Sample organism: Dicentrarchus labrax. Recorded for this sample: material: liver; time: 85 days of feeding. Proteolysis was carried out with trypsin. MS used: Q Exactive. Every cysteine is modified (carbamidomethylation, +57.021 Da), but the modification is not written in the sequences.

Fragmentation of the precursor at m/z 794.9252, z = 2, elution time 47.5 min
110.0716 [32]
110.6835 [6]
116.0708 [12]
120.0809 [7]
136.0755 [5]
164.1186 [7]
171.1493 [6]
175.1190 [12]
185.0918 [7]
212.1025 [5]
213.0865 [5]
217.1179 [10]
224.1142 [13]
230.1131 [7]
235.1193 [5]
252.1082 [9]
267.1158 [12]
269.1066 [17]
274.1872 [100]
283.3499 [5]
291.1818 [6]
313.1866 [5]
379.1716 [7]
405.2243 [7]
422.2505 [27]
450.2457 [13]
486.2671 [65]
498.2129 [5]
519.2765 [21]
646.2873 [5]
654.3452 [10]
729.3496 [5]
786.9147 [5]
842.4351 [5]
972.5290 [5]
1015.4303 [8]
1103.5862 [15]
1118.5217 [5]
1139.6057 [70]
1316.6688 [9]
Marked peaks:
| m/z | ion |
|---|---|
| 175.1190 | y1 +R |
| 274.1872 | y2 +V |
| 486.2671 | y4 +PD |
| 729.3496 | y6 +QD |
| 842.4351 | y7 +L |
| 1139.6057 | y10 +PSL |
| 313.1866 | b3 +VVN |
| 450.2457 | b4 +H |
| 1103.5862 | b10 |
| 171.1493 | a2 |
| 422.2505 | a4 |
| 185.0918 | int PS |
| 213.0865 | int DP |
| 224.1142 | int NH-28 |
| 235.1193 | int HP |
| 252.1082 | int NH |
| 654.3452 | int PSLLQD |
| 110.0716 | H immonium |
Rank 1: VVNHPSLLQDPDVR [confident, 99%]
Formula: C69H113N21O22 | Calculated monoisotopic mass: 1587.8369 Da | Matched intensity: 70% | Taxon: Dicentrarchus labrax | Order taken from the database: V1-N3, P5-L7, Q9-D10, P11-D12